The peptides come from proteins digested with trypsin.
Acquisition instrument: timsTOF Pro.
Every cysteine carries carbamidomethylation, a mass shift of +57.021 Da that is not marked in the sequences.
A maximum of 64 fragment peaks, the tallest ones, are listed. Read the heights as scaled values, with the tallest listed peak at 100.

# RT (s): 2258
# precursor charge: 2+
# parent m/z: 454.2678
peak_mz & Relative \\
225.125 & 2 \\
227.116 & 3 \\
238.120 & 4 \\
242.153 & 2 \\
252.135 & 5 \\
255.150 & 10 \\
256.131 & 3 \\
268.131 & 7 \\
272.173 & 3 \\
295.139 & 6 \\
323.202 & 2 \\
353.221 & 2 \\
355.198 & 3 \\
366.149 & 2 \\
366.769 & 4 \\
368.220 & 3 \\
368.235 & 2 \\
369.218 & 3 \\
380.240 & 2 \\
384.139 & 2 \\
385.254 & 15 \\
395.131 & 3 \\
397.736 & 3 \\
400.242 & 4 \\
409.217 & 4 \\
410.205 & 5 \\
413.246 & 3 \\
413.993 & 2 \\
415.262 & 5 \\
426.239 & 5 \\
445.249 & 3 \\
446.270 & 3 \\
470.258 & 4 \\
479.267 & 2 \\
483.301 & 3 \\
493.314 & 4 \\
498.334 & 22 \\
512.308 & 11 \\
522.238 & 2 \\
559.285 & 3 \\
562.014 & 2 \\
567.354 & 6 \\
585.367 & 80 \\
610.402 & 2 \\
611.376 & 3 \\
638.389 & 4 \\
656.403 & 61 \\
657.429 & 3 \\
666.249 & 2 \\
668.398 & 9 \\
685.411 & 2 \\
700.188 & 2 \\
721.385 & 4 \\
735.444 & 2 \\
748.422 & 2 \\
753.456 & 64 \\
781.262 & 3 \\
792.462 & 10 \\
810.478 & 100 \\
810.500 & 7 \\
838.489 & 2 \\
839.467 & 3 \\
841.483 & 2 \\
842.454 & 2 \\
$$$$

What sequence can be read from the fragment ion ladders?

The precursor ion at m/z 454.2678 carries charge 2+, so its neutral mass is 906.521 Da.

y ladder from the C-terminus, baseline water + proton = 19.018:
y2 272.173: +253.155 = possibly P + R
y3 385.254: +113.081 = L/I
y4 498.334: +113.080 = L/I
y5 585.367: +87.033 = S
y6 656.403: +71.036 = A
y7 753.456: +97.053 = P
y8 810.478: +57.022 = G
Remaining mass between the last y ion and MH+: 97.05 = P

b ladder, read from the N-terminal end, beginning with a proton (1.007):
b? 252.135: +251.128 = an unread stretch
b? 410.205: +158.070 = possibly A + S, or G + T

That gives PGPASLL[253.155]; these steps do not settle the rest. Read L as L or I.

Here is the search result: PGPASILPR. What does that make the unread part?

Gap 253.155 -> PR (253.154)
Peptide mass: 906.529 Da (calculated).

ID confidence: 99%
Ion assignments: 272.173 (y2 +PR) | 385.254 (y3 +L) | 498.334 (y4 +I) | 585.367 (y5 +S) | 656.403 (y6 +A) | 753.456 (y7 +P) | 810.478 (y8 +G) | 252.135 (b3 +PGP) | 410.205 (b5 +AS) | 368.220 (y3-NH3) | 567.354 (y5-H2O) | 638.389 (y6-H2O) | 735.444 (y7-H2O) | 792.462 (y8-H2O)